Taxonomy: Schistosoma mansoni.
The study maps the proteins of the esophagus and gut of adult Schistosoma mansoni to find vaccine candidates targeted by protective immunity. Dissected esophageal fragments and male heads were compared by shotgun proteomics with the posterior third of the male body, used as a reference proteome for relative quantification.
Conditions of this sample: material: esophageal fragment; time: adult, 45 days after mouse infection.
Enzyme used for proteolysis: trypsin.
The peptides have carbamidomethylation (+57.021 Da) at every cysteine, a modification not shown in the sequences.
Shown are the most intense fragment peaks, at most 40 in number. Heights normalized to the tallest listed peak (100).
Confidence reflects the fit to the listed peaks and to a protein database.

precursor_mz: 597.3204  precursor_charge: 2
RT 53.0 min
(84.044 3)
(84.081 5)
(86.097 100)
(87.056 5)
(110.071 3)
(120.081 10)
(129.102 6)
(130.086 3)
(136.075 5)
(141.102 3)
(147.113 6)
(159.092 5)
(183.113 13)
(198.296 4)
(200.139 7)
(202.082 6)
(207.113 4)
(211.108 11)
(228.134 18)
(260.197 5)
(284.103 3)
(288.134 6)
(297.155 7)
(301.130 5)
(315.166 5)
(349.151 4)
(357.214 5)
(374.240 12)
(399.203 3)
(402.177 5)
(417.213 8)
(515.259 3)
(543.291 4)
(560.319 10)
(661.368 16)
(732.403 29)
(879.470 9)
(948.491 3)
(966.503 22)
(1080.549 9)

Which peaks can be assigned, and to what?
147.113 y1 | 260.197 y2 | 374.240 y3 | 560.319 y4 | 661.368 y5 | 732.403 y6 | 879.470 y7 | 966.503 y8 | 1080.549 y9 | 228.134 b2 | 315.166 b3 | 129.102 y1-18 | 130.086 y1-17 | 357.214 y3-17 | 543.291 y4-17 | 948.491 y8-18 | 211.108 b2-17 | 297.155 b3-18 | 515.259 b5-18 | 200.139 a2 | 202.082 int(NS) | 288.134 int(TW) | 301.130 int(WN) | 349.151 int(NSF) | 402.177 int(TWN) | 84.081 imm K-17 | 86.097 imm L/I | 87.056 imm N | 120.081 imm F | 159.092 imm W

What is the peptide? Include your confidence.
#1 INSFATWNLK - 0.99

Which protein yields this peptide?
Prefoldin subunit 4 (A0A5K4F547), residues 15 to 24 (other genes whose proteins hold it: 1).

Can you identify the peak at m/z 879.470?
The identity of the m/z 879.470 peak is y7: the last 7 residues (FATWNLK), charge 1+.

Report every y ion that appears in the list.
y1, y2, y3, y4, y5, y6, y7, y8 and y9.

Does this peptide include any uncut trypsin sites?
No missed cleavages.